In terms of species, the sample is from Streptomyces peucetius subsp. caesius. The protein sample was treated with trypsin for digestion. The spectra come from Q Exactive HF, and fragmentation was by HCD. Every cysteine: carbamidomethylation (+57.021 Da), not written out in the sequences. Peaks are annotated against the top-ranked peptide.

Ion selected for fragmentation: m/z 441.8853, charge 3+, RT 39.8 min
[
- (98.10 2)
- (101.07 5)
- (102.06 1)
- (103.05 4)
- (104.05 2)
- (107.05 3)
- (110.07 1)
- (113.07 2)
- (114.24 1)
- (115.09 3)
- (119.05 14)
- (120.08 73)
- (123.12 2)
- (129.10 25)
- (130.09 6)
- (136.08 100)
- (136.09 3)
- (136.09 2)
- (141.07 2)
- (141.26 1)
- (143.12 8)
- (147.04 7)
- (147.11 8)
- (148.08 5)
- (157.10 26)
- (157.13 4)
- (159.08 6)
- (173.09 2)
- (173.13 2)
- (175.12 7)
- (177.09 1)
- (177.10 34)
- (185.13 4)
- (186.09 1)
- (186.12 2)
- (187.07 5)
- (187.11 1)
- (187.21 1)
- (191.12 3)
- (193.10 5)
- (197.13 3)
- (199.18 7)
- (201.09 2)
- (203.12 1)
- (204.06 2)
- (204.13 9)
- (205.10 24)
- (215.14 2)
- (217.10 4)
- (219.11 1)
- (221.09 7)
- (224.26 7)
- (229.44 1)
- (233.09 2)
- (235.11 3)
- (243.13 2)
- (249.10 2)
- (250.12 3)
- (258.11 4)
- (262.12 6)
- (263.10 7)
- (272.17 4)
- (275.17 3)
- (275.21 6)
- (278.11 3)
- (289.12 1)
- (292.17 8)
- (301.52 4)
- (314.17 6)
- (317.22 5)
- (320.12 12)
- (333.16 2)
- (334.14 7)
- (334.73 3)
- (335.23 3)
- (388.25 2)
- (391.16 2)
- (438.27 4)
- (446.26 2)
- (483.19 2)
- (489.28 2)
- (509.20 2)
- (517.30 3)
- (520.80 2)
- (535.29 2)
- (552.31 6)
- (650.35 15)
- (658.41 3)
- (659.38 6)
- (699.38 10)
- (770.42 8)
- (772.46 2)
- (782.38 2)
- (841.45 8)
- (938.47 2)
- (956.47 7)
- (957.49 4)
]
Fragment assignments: 147.11 y1 +K | 275.21 y2 +K | 438.27 y3 +Y | 552.31 y4 +N | 699.38 y5 +F | 770.42 y6 +A | 841.45 y7 +A | 956.47 y8 +D | 221.09 b2 +YG | 483.19 b4 +FD | 129.10 y1-H2O | 130.09 y1-NH3 | 535.29 y4-NH3 | 938.47 y8-H2O | 193.10 a2 | 258.11 internal DAA | 320.12 internal GFD | 333.16 internal AFN | 334.14 internal FDA | 391.16 internal GFDA | 120.08 immonium F | 136.08 immonium Y
Proposed peptides:
1. YGFDAAFNYKK | 99%
PTMs: none
Chemical formula: C64H86N14O17
Calculated monoisotopic mass: 1322.6295 Da
Backbone bonds with an ion: 9 of 10
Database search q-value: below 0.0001